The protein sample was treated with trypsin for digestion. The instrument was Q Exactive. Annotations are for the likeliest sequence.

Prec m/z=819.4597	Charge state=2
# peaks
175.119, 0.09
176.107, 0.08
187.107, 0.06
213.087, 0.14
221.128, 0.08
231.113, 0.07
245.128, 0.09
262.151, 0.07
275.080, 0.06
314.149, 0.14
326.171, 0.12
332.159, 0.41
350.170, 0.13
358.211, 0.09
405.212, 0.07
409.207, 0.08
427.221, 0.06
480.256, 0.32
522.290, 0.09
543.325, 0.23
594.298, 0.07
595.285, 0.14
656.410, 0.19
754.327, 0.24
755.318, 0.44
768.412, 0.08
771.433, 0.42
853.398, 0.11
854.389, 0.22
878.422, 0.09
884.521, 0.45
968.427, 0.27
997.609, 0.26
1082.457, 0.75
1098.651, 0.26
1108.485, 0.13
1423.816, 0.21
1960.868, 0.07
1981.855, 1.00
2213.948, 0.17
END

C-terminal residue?
It is arginine (R).

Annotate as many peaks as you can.
175.119 -> y1, 187.107 -> a2, 326.171 -> PDL internal, 427.221 -> PDLT internal, 543.325 -> y5, 656.410 -> y6, 771.433 -> y7, 884.521 -> y8, 997.609 -> y9, 1098.651 -> y10, 1423.816 -> y13

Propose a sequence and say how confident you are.
- DVPDLTLIDLPGITR: 99%

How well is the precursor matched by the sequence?
The theoretical value, m/z 819.4591, yields a relative error of +0.8 ppm.

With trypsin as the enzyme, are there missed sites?
None were missed.

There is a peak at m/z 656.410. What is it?
m/z 656.410 is labelled y6, which refers to the last 6 residues (LPGITR), charge 1+.

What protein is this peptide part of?
Interferon-induced GTP-binding protein Mx1 (MX1, P20591), residues 170 to 184.